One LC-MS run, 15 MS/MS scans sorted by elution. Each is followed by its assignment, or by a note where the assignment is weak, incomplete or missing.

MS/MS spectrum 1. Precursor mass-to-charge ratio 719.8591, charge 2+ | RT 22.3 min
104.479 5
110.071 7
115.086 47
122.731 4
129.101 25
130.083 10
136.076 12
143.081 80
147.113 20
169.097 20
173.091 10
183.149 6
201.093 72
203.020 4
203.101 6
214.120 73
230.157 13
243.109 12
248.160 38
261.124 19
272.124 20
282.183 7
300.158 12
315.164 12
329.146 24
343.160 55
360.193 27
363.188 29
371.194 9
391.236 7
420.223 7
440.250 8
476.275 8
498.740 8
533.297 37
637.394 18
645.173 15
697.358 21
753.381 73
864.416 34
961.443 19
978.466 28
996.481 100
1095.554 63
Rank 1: AAAEVNQGYGLDTK with an M+2 precursor [60%]; AAAEVN[Deamidated]QGYGLDTK with an M+1 precursor [35%]
Either deamidation, or the instrument picked a heavier isotope.
Peak assignments under the best match: {"a2": 115.09, "y1-H2O": 129.10, "imm(Y)": 136.08, "b2": 143.08, "y1": 147.11, "b3": 214.12, "internal NQ": 243.11, "y2": 248.16, "internal AAE": 272.12, "internal AEV": 300.16, "b4": 343.16, "y3": 363.19, "internal AAEV": 371.19, "y4": 476.28, "y5": 533.30, "y7": 753.38, "y8-NH3": 864.42, "b10": 961.44, "y9-NH3": 978.47}

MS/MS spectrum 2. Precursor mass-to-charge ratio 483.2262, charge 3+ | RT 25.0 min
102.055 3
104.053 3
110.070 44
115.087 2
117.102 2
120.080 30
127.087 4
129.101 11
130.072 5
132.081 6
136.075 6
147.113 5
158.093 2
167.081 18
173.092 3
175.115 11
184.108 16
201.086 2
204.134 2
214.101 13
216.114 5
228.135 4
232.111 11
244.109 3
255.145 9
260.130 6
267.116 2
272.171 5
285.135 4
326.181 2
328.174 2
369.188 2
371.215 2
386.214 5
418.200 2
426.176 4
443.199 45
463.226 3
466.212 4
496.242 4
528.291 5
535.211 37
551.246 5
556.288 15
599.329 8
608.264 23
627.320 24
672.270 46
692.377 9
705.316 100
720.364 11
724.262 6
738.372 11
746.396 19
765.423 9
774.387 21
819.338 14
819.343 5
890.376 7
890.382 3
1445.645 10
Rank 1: RGNDIAFHC[Methylthio]NPR with an M+2 precursor [99%]
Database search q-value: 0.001
Peak assignments: {"imm(H)": 110.07, "imm(F)": 120.08, "y1-NH3": 158.09, "y2-NH3": 255.15, "y2": 272.17, "internal FH": 285.14, "b3": 328.17, "y3-NH3": 369.19, "y3": 386.21, "b4-NH3": 426.18, "b4": 443.20, "a5": 528.29, "y4": 535.21, "b5": 556.29, "a6": 599.33, "b6": 627.32, "y5": 672.27, "a7": 746.40, "b7": 774.39, "y6": 819.34, "y7": 890.38, "parent": 1445.65}

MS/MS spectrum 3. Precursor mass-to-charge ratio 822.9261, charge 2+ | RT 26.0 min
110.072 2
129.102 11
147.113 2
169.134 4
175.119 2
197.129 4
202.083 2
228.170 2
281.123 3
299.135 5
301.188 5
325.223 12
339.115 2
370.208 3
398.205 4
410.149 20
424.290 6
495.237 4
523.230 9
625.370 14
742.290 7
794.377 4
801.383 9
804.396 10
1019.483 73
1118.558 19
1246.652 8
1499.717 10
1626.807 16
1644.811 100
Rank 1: NSPVKVPETQFQNR with an M+1 precursor [90%]
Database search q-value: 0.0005
Peak assignments: {"y1": 175.12, "b2": 202.08, "b3-H2O": 281.12, "b3": 299.14, "internal PVK": 325.22, "a4": 370.21, "b4": 398.21, "internal PVKV": 424.29, "b6": 625.37, "y8": 1019.48, "y9": 1118.56, "y10": 1246.65}

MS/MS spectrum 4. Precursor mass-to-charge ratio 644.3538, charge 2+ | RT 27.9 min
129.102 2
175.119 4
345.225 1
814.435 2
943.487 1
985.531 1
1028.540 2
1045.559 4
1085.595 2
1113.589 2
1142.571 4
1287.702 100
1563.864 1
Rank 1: KNPLLPEEAVR, carrying a sodium ion in place of a proton (+21.982 Da) at an undetermined site [40%]
Peak assignments: {"y1": 175.12, "y3": 345.23, "b7": 814.44, "b8": 943.49, "y9-NH3": 1028.54, "y9": 1045.56, "a10": 1085.60, "b10": 1113.59, "y10-NH3": 1142.57, "parent": 1287.70}

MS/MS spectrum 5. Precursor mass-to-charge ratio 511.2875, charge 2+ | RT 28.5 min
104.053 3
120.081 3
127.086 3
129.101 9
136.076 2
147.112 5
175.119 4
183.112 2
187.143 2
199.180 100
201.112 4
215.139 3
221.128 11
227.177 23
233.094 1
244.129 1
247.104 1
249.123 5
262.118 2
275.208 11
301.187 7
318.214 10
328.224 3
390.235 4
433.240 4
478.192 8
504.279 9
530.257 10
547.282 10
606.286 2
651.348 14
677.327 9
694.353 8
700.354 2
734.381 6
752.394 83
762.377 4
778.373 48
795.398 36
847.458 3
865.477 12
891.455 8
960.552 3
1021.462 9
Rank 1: IITFNDK[Carbamyl]K [90%]
Error: +0.1 ppm | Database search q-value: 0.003
Peak assignments: {"imm(F)": 120.08, "y1-H2O": 129.10, "y1": 147.11, "internal IT-CO": 187.14, "a2": 199.18, "internal IT": 215.14, "internal TF-CO": 221.13, "b2": 227.18, "internal TF": 249.12, "internal FN": 262.12, "y2-NH3": 301.19, "y2": 318.21, "b3": 328.22, "y3": 433.24, "internal TFND": 478.19, "y4-NH3": 530.26, "y4": 547.28, "y5-NH3": 677.33, "y5": 694.35, "y6-NH3": 778.37, "y6": 795.40, "y7-NH3": 891.46}

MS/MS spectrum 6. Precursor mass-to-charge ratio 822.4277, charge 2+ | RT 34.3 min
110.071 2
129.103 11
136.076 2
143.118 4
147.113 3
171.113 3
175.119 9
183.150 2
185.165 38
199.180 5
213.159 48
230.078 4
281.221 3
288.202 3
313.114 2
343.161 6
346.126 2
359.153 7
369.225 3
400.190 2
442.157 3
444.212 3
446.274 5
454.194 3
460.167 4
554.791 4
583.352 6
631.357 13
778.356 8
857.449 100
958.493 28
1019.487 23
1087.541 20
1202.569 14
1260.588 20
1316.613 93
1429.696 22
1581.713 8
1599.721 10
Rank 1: VLIGGDETPEGQSAIR with an M+2 precursor [99%]
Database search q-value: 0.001
Peak assignments: {"internal IG-CO": 143.12, "internal IG": 171.11, "y1": 175.12, "a2": 185.17, "b2": 213.16, "internal GGD": 230.08, "y2": 288.20, "internal IGGD": 343.16, "internal DET": 346.13, "y4": 446.27, "y6": 631.36, "y8": 857.45, "y9": 958.49, "y10": 1087.54, "y11": 1202.57, "y13": 1316.61, "y14": 1429.70}

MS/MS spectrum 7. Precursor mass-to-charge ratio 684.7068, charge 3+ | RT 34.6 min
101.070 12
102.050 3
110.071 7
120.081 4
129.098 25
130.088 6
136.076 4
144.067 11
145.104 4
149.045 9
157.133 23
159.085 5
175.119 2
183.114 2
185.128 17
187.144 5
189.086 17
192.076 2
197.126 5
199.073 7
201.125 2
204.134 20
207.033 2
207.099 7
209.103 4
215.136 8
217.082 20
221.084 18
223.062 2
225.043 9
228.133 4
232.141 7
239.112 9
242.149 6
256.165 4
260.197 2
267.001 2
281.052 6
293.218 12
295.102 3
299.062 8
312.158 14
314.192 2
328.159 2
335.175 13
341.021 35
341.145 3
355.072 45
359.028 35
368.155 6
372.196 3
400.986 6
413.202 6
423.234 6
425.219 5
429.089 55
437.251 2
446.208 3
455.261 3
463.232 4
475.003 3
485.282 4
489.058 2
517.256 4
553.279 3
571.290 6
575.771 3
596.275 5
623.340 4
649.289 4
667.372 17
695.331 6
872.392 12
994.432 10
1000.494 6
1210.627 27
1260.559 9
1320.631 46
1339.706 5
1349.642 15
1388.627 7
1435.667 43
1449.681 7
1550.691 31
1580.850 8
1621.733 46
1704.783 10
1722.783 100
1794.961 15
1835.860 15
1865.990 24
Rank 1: ALASQLQKPIKFEYSNGR with an M+2 precursor [35%]; ALASQLQ[Deamidated]KPIKFEYSNGR with an M+1 precursor [5%]
Either deamidation, or the instrument picked a heavier isotope.
Peak assignments under the best match: {"imm(Q)": 101.07, "imm(F)": 120.08, "imm(Y)": 136.08, "a2": 157.13, "y1": 175.12, "b2": 185.13, "y2": 232.14, "b3": 256.17, "y5": 596.28, "y7": 872.39, "y8": 1000.49, "y10": 1210.63, "y15": 1794.96, "y16": 1865.99}

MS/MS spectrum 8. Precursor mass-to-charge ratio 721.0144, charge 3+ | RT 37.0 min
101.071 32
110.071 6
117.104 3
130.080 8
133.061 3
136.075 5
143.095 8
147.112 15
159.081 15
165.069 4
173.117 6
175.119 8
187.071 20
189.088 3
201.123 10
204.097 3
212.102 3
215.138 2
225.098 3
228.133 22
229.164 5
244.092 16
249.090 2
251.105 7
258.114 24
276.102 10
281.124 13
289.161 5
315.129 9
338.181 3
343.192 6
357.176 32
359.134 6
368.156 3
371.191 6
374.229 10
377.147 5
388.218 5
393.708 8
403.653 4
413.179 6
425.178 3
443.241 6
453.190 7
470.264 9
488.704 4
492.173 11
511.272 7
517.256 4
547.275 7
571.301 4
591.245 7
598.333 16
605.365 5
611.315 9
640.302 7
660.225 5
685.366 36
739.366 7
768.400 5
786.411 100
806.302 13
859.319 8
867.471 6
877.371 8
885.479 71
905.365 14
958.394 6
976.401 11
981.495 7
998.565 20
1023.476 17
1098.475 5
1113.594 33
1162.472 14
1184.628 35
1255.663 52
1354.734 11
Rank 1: ADQDTM[Oxidation]QVAADIVTSSHVQK with an M+1 precursor [99%]
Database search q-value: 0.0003
Peak assignments: {"imm(Q)": 101.07, "imm(H)": 110.07, "y1": 147.11, "b2": 187.07, "internal TS": 189.09, "internal VT": 201.12, "internal SH": 225.10, "internal QV": 228.13, "internal DQ": 244.09, "internal TM[Oxidation]": 249.09, "internal M[Oxidation]Q": 276.10, "b3": 315.13, "internal VAAD": 357.18, "internal AADI": 371.19, "internal TM[Oxidation]Q": 377.15, "y7^2+": 393.71, "internal TSSH": 413.18, "y8^2+": 443.24, "internal QDTM[Oxidation]": 492.17, "y5": 598.33, "b6-H2O": 660.23, "y6": 685.37, "y7-H2O": 768.40, "y7": 786.41, "b7": 806.30, "y8-H2O": 867.47, "a8": 877.37, "y8": 885.48, "b8": 905.37, "b9-H2O": 958.39, "b9": 976.40, "y9": 998.57, "b11-CH4SO": 1098.48, "y10": 1113.59, "b11": 1162.47, "y11": 1184.63, "y12": 1255.66, "y13": 1354.73}

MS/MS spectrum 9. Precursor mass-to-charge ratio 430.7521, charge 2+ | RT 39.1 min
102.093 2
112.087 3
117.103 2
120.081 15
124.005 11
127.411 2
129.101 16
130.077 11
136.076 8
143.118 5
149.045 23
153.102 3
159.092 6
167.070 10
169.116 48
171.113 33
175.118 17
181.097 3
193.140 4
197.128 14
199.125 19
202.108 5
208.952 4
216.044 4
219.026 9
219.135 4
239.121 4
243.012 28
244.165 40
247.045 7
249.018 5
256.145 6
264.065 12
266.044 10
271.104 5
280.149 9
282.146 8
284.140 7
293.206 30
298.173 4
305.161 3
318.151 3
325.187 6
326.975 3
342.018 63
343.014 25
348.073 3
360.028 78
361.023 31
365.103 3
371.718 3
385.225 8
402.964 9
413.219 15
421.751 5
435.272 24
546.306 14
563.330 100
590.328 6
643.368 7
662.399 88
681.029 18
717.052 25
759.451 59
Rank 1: TPVQLFR [98%]
Error: -2.3 ppm | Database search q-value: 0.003
Peak assignments: {"imm(R-NH3)": 112.09, "imm(F)": 120.08, "a2": 171.11, "y1": 175.12, "b2-H2O": 181.10, "b3": 298.17, "y2-NH3": 305.16, "internal PVQ": 325.19, "y6-NH3^2+": 371.72, "parent-H2O^2+": 421.75, "y3": 435.27, "y4-NH3": 546.31, "y4": 563.33, "y5": 662.40, "y6": 759.45}

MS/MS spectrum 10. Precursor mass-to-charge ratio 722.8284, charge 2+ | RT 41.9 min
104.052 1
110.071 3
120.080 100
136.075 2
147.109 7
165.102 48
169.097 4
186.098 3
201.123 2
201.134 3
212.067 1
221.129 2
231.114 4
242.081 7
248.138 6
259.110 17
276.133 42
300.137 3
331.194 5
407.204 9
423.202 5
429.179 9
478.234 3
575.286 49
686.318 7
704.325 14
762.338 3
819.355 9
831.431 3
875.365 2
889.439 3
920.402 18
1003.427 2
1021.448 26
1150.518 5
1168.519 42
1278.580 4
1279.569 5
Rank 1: FQFTTDEPAMEK with an M+1 precursor [99%]
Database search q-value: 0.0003
Peak assignments: {"imm(M)": 104.05, "imm(F)": 120.08, "internal PA": 169.10, "a2": 248.14, "b2-NH3": 259.11, "b2": 276.13, "internal PAM": 300.14, "b3": 423.20, "internal EPAM": 429.18, "y4": 478.23, "y5": 575.29, "y6-H2O": 686.32, "y6": 704.33, "y7": 819.36, "y8": 920.40, "y9": 1021.45, "y10-H2O": 1150.52, "y11-H2O": 1278.58}

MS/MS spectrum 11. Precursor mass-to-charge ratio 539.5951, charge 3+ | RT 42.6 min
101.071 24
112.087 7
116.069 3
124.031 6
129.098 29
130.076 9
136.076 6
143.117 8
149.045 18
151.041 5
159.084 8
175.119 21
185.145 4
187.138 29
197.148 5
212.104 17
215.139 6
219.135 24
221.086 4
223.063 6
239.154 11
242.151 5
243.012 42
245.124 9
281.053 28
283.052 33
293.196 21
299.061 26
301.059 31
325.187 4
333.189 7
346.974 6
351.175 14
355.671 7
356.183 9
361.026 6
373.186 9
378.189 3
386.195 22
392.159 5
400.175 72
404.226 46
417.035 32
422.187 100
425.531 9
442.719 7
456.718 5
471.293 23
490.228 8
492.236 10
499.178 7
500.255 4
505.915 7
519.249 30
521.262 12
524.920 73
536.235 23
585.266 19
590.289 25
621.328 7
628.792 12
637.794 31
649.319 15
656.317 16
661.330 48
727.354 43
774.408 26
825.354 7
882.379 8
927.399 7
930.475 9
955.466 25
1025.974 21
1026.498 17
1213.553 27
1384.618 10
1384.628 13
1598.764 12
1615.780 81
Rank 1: TLQPLHDLAADAASR + a calcium ion in place of two protons (+37.947 Da) (site open) [90%]
Peak assignments: {"imm(Q)": 101.07, "imm(R-NH3)": 112.09, "y1": 175.12, "b2": 215.14, "y2-NH3": 245.12, "b3-H2O": 325.19, "y3": 333.19, "y4": 404.23, "b7^2+": 422.19, "y12^3+": 425.53, "y14^3+": 505.92, "y5": 519.25, "y6": 590.29, "y12-H2O^2+": 628.79, "y12^2+": 637.79, "y7": 661.33, "y8": 774.41, "b7-H2O": 825.35, "b11": 1213.55, "y13-H2O": 1384.63}

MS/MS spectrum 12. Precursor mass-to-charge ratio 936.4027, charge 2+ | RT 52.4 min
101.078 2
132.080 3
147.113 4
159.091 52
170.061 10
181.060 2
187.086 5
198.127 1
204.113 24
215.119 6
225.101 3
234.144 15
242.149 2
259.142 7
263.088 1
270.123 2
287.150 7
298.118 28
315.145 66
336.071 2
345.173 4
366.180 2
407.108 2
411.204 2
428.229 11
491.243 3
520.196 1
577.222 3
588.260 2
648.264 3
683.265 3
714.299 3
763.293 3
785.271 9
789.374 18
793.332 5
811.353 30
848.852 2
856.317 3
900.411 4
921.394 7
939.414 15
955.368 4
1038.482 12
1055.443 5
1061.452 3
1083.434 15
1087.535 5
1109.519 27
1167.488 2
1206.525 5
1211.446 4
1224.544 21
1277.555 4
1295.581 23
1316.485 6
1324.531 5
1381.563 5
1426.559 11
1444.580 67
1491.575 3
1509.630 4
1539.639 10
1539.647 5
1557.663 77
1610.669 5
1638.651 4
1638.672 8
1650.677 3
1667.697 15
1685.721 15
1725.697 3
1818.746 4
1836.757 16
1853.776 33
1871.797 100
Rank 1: unknown

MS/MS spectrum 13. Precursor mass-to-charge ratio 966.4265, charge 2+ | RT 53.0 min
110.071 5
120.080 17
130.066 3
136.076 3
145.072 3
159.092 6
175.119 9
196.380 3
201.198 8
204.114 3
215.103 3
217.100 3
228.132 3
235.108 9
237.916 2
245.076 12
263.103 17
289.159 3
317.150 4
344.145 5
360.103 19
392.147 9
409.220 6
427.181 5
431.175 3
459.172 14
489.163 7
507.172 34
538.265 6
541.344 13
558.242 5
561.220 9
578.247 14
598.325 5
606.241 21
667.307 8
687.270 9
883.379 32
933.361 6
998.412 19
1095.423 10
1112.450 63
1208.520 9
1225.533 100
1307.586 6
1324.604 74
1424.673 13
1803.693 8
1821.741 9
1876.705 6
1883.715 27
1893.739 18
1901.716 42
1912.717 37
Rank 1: FDEDVVLNDSEEESFR with an M+2 precursor [99%]
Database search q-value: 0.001
Peak assignments: {"imm(F)": 120.08, "y1": 175.12, "internal DV": 215.10, "internal LN": 228.13, "a2": 235.11, "internal DE": 245.08, "b2": 263.10, "internal EDV": 344.15, "internal DED": 360.10, "b3": 392.15, "y3": 409.22, "internal DEDV": 459.17, "b4-H2O": 489.16, "b4": 507.17, "y4": 538.27, "a5": 578.25, "b5": 606.24, "y5": 667.31, "y7": 883.38, "y8": 998.41, "y9-NH3": 1095.42, "y9": 1112.45, "y10": 1225.53, "y11-NH3": 1307.59, "y11": 1324.60}

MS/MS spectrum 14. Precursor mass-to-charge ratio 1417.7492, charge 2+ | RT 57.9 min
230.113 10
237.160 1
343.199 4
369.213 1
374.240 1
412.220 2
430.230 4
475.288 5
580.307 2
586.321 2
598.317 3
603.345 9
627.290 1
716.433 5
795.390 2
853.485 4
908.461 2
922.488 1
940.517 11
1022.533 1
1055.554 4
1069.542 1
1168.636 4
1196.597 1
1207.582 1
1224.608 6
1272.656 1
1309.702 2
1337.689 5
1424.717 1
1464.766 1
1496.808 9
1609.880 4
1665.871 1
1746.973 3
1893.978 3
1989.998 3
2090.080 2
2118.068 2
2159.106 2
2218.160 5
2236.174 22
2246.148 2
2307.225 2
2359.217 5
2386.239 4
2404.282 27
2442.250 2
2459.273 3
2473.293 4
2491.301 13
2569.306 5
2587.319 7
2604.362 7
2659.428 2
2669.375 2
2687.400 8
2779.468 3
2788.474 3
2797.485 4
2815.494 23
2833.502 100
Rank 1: TQLSPAPTGSFHISQLLN[Deamidated]SHIQTQVK with an M+1 precursor [90%]
Peak assignments: {"b2": 230.11, "b3": 343.20, "internal LSPA": 369.21, "y3": 374.24, "b4-H2O": 412.22, "b4": 430.23, "y4": 475.29, "b6-H2O": 580.31, "y5-NH3": 586.32, "b6": 598.32, "y5": 603.35, "internal PTGSFH": 627.29, "y6": 716.43, "y7": 853.49, "y8": 940.52, "y9": 1055.55, "b11-H2O": 1069.54, "y10": 1168.64, "b12-NH3": 1207.58, "b12": 1224.61, "a13": 1309.70, "b13": 1337.69, "b14": 1424.72, "y13": 1496.81, "y14": 1609.88, "b16": 1665.87, "y15": 1746.97, "b18": 1893.98, "a20": 2090.08, "b20": 2118.07, "y20-H2O": 2218.16, "y20": 2236.17, "y21": 2307.23, "b22": 2359.22, "y22-H2O": 2386.24, "y22": 2404.28, "b23-H2O": 2442.25, "y23-H2O": 2473.29, "y23": 2491.30, "y24-NH3": 2587.32, "y24": 2604.36, "b25-H2O": 2669.38, "b25": 2687.40, "parent": 2833.50}

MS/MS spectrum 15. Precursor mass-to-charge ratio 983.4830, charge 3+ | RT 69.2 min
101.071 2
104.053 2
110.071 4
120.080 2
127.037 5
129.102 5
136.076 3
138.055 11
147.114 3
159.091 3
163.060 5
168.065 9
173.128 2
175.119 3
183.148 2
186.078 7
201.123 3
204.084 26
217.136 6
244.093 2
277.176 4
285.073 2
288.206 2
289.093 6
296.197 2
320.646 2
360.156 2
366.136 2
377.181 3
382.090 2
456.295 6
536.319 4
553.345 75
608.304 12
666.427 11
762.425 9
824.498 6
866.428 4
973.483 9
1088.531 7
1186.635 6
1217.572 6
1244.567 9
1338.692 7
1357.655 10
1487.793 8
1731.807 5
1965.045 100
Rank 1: VTLEYRPVIDTSLN[Deamidated]EEDC[Methylthio]SAIPPAIR [85%]; VTLEYRPVIDTSLNEEDC[Methylthio]SAIPPAIR with an M+1 precursor [5%]
Either deamidation, or the instrument picked a heavier isotope.
Error: -1.2 ppm
Peak assignments under the best match: {"imm(Y)": 136.08, "a2": 173.13, "y1": 175.12, "b2": 201.12, "y5^2+": 277.18, "y2": 288.21, "b3-H2O": 296.20, "y4": 456.30, "b9^2+": 536.32, "y5": 553.35, "y6": 666.43, "b6": 762.43, "y8": 824.50, "b15^2+": 866.43, "y9": 973.48, "y10": 1088.53, "b10": 1186.64, "y11": 1217.57, "b13": 1487.79}

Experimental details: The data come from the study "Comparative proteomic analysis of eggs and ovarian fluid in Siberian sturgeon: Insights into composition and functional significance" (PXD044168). The sample is from Acipenser baerii. Protein digestion was performed with trypsin. Data acquired on Orbitrap Exploris 480.